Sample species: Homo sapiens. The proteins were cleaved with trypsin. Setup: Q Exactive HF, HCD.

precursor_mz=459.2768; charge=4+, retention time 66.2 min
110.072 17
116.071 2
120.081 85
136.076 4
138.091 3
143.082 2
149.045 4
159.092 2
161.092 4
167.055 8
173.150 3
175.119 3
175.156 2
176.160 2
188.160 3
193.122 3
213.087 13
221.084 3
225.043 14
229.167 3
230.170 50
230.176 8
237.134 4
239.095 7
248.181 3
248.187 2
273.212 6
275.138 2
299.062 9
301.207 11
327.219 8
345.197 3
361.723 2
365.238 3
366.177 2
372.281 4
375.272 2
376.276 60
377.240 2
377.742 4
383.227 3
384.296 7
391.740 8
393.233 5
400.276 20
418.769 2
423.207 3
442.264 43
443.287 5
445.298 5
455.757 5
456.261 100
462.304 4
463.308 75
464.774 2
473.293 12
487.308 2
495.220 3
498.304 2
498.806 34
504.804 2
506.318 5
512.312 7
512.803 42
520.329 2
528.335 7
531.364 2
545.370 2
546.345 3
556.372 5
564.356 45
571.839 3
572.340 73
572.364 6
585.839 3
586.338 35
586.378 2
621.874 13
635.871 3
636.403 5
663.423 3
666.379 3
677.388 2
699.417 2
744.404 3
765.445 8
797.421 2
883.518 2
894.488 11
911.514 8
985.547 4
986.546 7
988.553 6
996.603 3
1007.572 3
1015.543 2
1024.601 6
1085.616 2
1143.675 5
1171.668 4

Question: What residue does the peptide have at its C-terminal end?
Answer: Lysine (K).

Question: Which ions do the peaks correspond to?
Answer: b6++ = 456.261 | immonium F = 120.081 | y2 = 463.308 | y1 = 376.276 | whole tag = 230.170 | y3 = 564.356 | b7++ = 512.803 | b8++ = 586.338 | b2 = 400.276 | b6-NH3 = 894.488 | b1 = 301.207 | b5-NH3 = 765.445 | b4++ = 327.219 | b6 = 911.514 | b5++ = 391.740 | b7 = 1024.601 | a1 = 273.212 | a8 = 1143.675 | b4-NH3 = 636.403 | y2-H2O = 445.298 | b8 = 1171.668 | a2 = 372.281 | b9++ = 635.871 | a7 = 996.603 | y3-H2O = 546.345 | y4 = 663.423 | b5-NH3++ = 383.227 | b7-NH3 = 1007.572 | a6 = 883.518 | b10-H2O++ = 677.388

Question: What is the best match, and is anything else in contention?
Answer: [+229.1629]-AVPREELFVTSK[+229.1629] (near certain)